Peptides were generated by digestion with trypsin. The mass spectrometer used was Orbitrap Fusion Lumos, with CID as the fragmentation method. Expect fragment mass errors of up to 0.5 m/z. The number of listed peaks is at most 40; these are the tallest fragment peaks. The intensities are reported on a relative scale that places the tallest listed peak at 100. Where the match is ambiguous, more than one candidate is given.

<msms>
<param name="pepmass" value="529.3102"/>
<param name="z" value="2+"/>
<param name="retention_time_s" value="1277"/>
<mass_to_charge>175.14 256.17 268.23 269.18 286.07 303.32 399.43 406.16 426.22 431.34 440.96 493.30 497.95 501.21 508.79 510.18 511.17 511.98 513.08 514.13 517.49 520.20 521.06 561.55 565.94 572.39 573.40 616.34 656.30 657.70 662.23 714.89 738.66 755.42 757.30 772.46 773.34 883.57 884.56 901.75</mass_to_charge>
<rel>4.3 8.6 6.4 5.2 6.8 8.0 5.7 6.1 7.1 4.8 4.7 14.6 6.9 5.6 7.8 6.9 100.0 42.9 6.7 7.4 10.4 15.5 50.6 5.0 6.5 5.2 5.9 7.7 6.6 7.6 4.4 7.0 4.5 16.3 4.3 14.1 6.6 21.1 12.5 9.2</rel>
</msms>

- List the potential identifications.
  RELSIGVQR
Certainty: 99%
Close rivals: none close

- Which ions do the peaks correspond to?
  175.14 y1 | 303.32 y2 | 572.39 y5 | 772.46 y7 | 901.75 y8 | 656.30 b6 | 755.42 b7 | 883.57 b8 | 268.23 b2-H2O | 520.20 p-H2O(2+) | 773.34 y7 M+1 | 884.56 b8 M+1

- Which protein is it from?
  (4Fe-4S) protein (L860_08665, A0A9X5LU36), residues 40 to 48.

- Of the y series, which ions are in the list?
  y1, y2, y5, y7 and y8.

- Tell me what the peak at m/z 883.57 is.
  m/z 883.57 = b8; the first 8 residues (RELSIGVQ), charge 1+.